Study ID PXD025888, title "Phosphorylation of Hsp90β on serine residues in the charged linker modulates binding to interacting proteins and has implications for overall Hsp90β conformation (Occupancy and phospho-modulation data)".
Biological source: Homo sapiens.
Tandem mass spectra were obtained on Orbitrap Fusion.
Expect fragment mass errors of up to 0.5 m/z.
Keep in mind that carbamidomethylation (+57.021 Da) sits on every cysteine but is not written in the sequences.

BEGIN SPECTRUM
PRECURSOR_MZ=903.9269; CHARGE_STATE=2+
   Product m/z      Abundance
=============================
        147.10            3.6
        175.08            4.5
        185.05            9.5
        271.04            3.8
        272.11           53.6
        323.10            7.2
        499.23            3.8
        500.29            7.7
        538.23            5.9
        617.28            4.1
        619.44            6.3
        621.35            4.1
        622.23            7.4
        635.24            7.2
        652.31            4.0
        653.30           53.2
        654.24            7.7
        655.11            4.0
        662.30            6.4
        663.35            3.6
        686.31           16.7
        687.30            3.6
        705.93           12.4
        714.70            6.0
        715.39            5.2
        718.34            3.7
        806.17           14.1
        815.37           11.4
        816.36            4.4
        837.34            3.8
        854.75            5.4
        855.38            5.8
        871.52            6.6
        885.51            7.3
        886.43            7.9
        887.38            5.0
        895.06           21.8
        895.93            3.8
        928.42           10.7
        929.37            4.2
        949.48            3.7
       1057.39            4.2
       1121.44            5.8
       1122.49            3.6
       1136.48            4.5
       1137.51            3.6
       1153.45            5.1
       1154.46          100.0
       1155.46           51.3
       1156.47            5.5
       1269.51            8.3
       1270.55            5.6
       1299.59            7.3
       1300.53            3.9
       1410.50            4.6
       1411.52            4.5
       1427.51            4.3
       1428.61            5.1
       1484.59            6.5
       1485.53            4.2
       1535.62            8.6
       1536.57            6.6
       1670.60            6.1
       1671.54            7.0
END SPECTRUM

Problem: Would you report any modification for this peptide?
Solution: Yes, the peptide bears a heavy SILAC label on K1 and a heavy SILAC label on R17.

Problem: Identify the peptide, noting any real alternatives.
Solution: K[+8.0142]GEGGTDPELEGELDSR[+10.0083] [0.99]

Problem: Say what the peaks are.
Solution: 185.05 (y1); 272.11 (y2); 500.29 (y4); 686.31 (y6); 815.37 (y7); 928.42 (y8); 1057.39 (y9); 1154.46 (y10); 1269.51 (y11); 1427.51 (y13); 1484.59 (y14); 1670.60 (y16); 323.10 (b3); 538.23 (b6); 653.30 (b7); 1121.44 (b11); 1535.62 (b15); 1136.48 (y10-H2O); 1410.50 (y13-NH3); 895.06 (prec-H2O++); 654.24 (b7 iso1); 687.30 (y6 iso1); 816.36 (y7 iso1); 929.37 (y8 iso1); 1122.49 (b11 iso1); 1155.46 (y10 iso1); 1270.55 (y11 iso1); 1411.52 (y13-NH3 iso1); 1485.53 (y14 iso1); 1536.57 (b15 iso1); 1671.54 (y16 iso1)